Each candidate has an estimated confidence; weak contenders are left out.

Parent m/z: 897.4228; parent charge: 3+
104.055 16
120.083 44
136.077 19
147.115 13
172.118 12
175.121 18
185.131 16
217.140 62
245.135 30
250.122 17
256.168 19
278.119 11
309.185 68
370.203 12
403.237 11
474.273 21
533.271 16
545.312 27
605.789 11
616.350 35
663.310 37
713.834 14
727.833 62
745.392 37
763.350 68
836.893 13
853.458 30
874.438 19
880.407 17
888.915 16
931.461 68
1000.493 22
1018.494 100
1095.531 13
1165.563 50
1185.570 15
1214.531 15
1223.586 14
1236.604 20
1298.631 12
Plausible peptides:
* MLFDTHTHLNDEAFSGEEAAAVER 99%
Cleavages seen: 14 of 23; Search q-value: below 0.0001; Observed mass: 2689.247 Da; Order taken from the database: M1-L2, F3-N10, V22-E23
Peak labels:
y1 175.121
y3 403.237
y4 474.273
y5 545.312
y6 616.350
y7 745.392
y8 874.438
y9 931.461
y10 1018.494
y11 1165.563
y12 1236.604
b2 245.135
b10(2+) 605.789
b11(2+) 663.310
b12(2+) 727.833
b13(2+) 763.350
b14(2+) 836.893
b15(2+) 880.407
a2 217.140
M immonium 104.055
F immonium 120.083

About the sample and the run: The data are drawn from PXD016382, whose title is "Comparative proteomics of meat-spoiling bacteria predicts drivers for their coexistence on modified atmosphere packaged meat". Recorded for this sample: material: bacterial cells; medium: meat simulation medium; time: exponential growth phase. The peptides come from proteins digested with trypsin. MS instrument: Q Exactive HF-X | fragmentation: HCD.